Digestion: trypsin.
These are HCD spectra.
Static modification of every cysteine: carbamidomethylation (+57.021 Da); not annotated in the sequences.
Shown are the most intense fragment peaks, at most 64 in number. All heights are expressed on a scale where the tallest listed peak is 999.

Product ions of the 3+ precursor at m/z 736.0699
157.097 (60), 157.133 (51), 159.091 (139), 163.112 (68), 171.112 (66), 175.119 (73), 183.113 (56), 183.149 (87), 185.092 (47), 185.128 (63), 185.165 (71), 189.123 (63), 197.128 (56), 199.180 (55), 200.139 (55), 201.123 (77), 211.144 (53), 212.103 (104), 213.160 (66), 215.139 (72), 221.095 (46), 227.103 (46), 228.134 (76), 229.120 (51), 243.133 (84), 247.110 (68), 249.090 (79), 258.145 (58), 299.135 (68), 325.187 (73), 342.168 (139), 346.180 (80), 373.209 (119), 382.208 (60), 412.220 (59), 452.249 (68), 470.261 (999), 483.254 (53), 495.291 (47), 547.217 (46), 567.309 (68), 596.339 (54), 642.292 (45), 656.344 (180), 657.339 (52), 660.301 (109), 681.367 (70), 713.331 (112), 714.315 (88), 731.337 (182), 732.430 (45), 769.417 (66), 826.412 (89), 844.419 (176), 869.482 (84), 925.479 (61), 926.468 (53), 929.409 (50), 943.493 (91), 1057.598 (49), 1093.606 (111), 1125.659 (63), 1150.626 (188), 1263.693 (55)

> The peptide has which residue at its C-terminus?
Lysine, written K.

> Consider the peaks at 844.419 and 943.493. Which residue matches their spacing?
Subtraction gives 99.074, which matches the residue mass of valine (V) (99.068).

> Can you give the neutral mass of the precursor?
Computed: 2205.188 Da. Method: (m/z − 1.00728) × 3.

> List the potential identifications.
* M[Oxidation]TPSNIAIVLGPNLLWPPEK	secure, 99%

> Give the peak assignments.
470.26 y4 | 1150.63 y10 | 731.34 b7 | 656.34 y5 | 844.42 b8 | 159.09 Imm-W | 373.21 y3 | 713.33 b7-H2O | 1093.61 y9 | 660.30 b6 | 212.10 int. PN | 943.49 b9 | 826.41 b8-H2O | 714.32 b7-NH3 | 249.09 b2 | 228.13 int. NI | 325.19 int. PNL | 185.17 int. IV-CO | 567.31 y10-NH3²⁺ | 452.25 y4-H2O | 299.14 int. PSN | 213.16 int. IV | 171.11 int. LG | 769.42 y6 | 185.13 int. IA | 925.48 b9-H2O | 382.21 int. LGPN | 412.22 int. PSNI | 258.15 y2-H2O | 200.14 int. NI-CO | 1263.69 y11 | 596.34 int. PSNIAI | 926.47 b9-NH3 | 483.25 int. PSNIA | 157.13 int. IA-CO | 185.09 b2-CH4SO | 221.10 a2 | 547.22 b5 | 227.10 int. PE | 642.29 b6-H2O

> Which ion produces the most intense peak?
The signal at m/z 470.261 is annotated y4: the last 4 residues (PPEK), charge 1+.

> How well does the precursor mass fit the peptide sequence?
Since the calculated m/z is 736.0695, the error works out to +0.5 ppm.